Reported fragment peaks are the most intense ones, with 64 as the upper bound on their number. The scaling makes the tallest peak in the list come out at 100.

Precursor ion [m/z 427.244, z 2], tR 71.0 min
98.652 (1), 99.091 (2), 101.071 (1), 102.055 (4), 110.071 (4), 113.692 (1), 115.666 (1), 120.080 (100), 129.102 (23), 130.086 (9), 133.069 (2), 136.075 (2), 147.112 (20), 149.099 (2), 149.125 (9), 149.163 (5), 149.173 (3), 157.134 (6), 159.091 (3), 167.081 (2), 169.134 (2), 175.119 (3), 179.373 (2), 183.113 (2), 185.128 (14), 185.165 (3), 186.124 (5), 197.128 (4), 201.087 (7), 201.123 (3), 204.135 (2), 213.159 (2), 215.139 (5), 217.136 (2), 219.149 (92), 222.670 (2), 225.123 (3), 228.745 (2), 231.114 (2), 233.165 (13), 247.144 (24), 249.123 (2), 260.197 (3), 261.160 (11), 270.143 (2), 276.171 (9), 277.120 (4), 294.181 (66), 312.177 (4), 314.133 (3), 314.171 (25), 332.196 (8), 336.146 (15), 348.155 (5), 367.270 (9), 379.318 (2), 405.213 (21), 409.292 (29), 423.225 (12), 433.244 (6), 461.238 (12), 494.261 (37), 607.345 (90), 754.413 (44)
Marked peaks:
mz,ion
147.112,y1 +K
294.181,y2 +F
423.225,y3 +E
494.261,y4 +A
607.345,y5 +L
754.413,y6 +F
247.144,b2 +VF
129.102,y1-H2O
130.086,y1-NH3
276.171,y2-H2O
405.213,y3-H2O
219.149,a2
157.134,internal LA-CO
185.128,internal LA
201.087,internal AE
233.165,internal FL-CO
249.123,internal EF-CO
261.160,internal FL
277.120,internal EF
314.171,internal LAE
332.196,internal FLA
348.155,internal AEF
461.238,internal FLAE
102.055,E immonium
120.080,F immonium
Peptide: VFLAEFK
Certainty: 99%
Calculated mass: 852.4745 Da | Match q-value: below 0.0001 | Source protein: Protein kinase C theta type (PRKCQ, Q04759) | Residues: 394-400 | Species: Homo sapiens | Precursor neutral mass: 852.473 Da | Residues the ladder does not order: none

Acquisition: In terms of species, the sample is from Homo sapiens. Sample details: material: retinal pigment epithelium, organelle-enriched fraction; clinical group: early AMD (Minnesota Grading System stage 2). Digestion: trypsin. Instrument | Orbitrap Fusion Lumos.